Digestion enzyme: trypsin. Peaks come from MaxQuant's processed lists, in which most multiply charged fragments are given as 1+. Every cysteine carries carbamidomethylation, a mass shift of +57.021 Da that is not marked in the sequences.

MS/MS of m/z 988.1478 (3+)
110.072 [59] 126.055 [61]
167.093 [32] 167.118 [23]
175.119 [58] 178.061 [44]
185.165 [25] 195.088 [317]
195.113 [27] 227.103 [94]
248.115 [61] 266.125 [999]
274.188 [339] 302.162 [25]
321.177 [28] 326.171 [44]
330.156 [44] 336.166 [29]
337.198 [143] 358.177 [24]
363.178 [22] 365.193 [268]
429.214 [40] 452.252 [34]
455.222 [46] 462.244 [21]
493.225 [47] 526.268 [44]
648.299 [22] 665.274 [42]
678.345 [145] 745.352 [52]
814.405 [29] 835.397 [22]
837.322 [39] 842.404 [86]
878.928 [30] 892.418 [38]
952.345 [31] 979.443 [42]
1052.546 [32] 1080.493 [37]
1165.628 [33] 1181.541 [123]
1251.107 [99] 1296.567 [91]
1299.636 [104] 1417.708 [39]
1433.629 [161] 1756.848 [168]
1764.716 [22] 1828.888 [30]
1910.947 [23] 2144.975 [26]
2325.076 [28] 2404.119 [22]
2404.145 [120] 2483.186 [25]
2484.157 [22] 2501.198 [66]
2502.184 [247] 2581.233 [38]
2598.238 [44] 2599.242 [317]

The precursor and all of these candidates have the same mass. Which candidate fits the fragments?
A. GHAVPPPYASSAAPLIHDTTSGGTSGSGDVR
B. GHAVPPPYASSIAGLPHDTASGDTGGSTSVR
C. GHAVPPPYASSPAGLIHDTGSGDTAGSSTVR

GHAVPPPYASSAAPLIHDTTSGGTSGSGDVR, option A. The matched b and y ions number 21 for A, 11 for B and 11 for C.

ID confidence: very strong, 99%
Peak identities: 110.072 = Imm-H, 167.093 = a2, 175.119 = y1, 195.088 = b2, 195.113 = y3²⁺, 248.115 = b3-H2O, 266.125 = b3, 274.188 = y2, 330.156 = y7-H2O²⁺, 337.198 = a4, 358.177 = int PPY, 365.193 = b4, 429.214 = y4-NH3, 462.244 = b5, 526.268 = int PPPYA, 835.397 = y9, 878.928 = y18²⁺, 892.418 = y10, 979.443 = y11, 1080.493 = y12, 1181.541 = y13, 1251.107 = y26²⁺, 1296.567 = y14, 1299.636 = y27²⁺, 1433.629 = y15, 1756.848 = y18, 2404.145 = y25, 2483.186 = y26-H2O, 2484.157 = y26-NH3, 2501.198 = y26, 2581.233 = y27-NH3, 2598.238 = y27